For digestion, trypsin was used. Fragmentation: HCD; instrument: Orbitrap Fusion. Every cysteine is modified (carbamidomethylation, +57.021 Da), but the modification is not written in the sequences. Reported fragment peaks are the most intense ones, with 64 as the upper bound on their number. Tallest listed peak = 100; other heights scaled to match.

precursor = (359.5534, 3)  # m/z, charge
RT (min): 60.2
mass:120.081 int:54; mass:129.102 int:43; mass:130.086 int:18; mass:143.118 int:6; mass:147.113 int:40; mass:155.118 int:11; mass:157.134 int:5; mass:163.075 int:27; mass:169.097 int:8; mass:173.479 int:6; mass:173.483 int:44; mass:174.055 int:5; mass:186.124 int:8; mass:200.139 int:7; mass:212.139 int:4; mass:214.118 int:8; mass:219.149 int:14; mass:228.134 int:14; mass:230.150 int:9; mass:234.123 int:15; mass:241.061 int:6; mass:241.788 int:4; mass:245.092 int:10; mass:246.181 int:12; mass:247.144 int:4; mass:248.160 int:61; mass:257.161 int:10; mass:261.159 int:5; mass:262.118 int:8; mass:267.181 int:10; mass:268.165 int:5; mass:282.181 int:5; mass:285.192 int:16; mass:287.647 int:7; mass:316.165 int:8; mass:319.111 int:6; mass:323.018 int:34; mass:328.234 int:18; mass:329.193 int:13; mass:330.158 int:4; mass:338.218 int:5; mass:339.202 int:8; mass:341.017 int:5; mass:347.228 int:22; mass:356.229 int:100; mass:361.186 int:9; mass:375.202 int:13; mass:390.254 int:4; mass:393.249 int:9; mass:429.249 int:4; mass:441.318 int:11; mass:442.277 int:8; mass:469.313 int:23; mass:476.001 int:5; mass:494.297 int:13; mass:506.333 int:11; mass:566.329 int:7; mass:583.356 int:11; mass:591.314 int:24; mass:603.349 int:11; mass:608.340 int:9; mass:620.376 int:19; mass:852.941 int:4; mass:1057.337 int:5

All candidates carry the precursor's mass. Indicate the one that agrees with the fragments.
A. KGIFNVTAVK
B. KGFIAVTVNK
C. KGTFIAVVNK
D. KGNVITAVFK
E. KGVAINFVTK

(E)

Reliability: 99%
Peak assignments:
120.081 → F immonium
129.102 → y1-18
130.086 → y1-17
147.113 → y1
169.097 → b2-17
186.124 → b2
200.139 → int(IN-28)
219.149 → int(FV-28)
228.134 → int(IN)
230.150 → y2-18
234.123 → int(NF-28)
247.144 → int(FV)
248.160 → y2
262.118 → int(NF)
267.181 → b3-18
268.165 → b3-17
285.192 → b3
328.234 → a4
338.218 → b4-18
339.202 → b4-17
347.228 → y3
356.229 → b4
361.186 → int(NFV)
375.202 → int(INF)
441.318 → a5
469.313 → b5
494.297 → y4
566.329 → b6-17
583.356 → b6
591.314 → y5-17
608.340 → y5